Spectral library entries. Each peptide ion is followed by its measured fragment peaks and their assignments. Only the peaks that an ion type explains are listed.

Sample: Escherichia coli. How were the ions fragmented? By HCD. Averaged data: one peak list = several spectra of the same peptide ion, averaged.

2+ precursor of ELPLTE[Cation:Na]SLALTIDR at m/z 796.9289
(102.055,5) a1
(112.087,7) imm(R-NH3)
(157.109,2) y1-H2O
(158.093,8) y1-NH3
(173.129,4) int(SL-CO)
(175.119,100) y1
(201.124,7) int(SL)
(225.123,2) b2-H2O
(229.119,3) int(ID)
(243.134,8) b2
(273.120,7) y2-NH3
(290.146,5) y2
(312.192,4) a3
(330.165,2) int(TID)
(340.186,3) b3
(403.229,4) y3
(504.274,3) y4
(675.866,24) y12^2+
(677.348,3) a6
(705.346,4) b6
(732.408,31) y13^2+
(787.924,24) parent-H2O^2+
(801.481,2) y7
(888.512,6) y8
(948.494,3) a9
(976.496,3) b9
(1022.516,3) y9-NH3
(1123.561,11) y10-NH3
(1162.633,4) a11
(1190.633,3) b11
(1236.656,5) y11-NH3
(1418.741,23) b13
Match confidence: 0.99

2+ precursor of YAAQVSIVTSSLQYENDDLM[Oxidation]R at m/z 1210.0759
(101.071,37) imm(Q)
(136.076,49) imm(Y)
(175.119,36) y1
(207.112,15) a2
(235.107,94) b2
(271.140,43) int(AAQ)
(299.172,43) int(AQV)
(306.143,48) b3
(322.150,15) y2
(370.207,14) int(AAQV)
(371.241,13) y3-CH4SO
(386.202,21) int(AQVS)
(434.203,100) b4
(435.237,18) y3
(486.268,15) y4-CH4SO
(505.276,40) a5
(533.270,59) b5
(550.261,23) y4
(602.291,45) b6-H2O
(620.309,13) b6
(715.359,55) b7-H2O
(779.334,43) y6
(844.379,41) y7-CH4SO
(908.379,22) y7
(1007.437,47) y8-CH4SO
(1071.434,20) y8
(1135.499,15) y9-CH4SO
(1199.491,17) y9
(1335.607,21) y11-CH4SO
(1399.620,21) y11
(1422.645,34) y12-CH4SO
(1423.629,14) y12-CH4SO isotope
(1486.649,18) y12
(1523.708,83) y13-CH4SO
(1587.685,49) y13
(1622.767,69) b15-H2O
(1686.756,45) y14
(1822.885,21) y16-CH4SO
Match confidence: 0.99

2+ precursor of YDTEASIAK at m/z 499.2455
(129.101,9) y1-H2O
(130.085,3) y1-NH3
(136.074,100) imm(Y)
(147.111,10) y1
(218.147,11) y2
(251.100,25) a2
(279.094,24) b2
(418.264,7) y4
(489.297,16) y5
(618.339,13) y6
(719.384,46) y7
(816.403,10) y8-H2O
(834.410,32) y8
Match confidence: 0.99